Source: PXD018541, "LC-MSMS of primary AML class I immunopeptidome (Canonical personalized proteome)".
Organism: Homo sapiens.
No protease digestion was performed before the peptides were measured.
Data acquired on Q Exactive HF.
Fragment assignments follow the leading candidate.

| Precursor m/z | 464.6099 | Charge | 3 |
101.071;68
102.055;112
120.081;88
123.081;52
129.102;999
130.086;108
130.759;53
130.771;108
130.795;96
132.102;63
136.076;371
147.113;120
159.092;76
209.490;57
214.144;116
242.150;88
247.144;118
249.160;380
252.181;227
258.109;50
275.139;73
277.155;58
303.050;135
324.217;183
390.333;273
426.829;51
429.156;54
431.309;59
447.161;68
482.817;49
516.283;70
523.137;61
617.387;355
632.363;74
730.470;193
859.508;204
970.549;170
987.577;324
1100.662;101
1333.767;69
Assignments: imm(Q) 101.071, imm(E) 102.055, y1-H2O 129.102, y1-NH3 130.086, imm(Y) 136.076, y1 147.113, imm(W) 159.092, b2-NH3 275.139, y3 431.309, b4-NH3 516.283, y4 617.387, y9(2+) 632.363, y5 730.470, y6 859.508, y7-NH3 970.549, y7 987.577, y8 1100.662
Top candidate: KYIQELWRKK
Reliability: high, 99%
Elemental formula: C66H106N18O15 | Error: -0.5 ppm | Share of listed intensity explained: 58% | Backbone bonds with an ion: 8 of 9 | Organism: Homo sapiens | Precursor neutral mass: 1390.808 Da | Order not fixed by the main ion series: R8-K9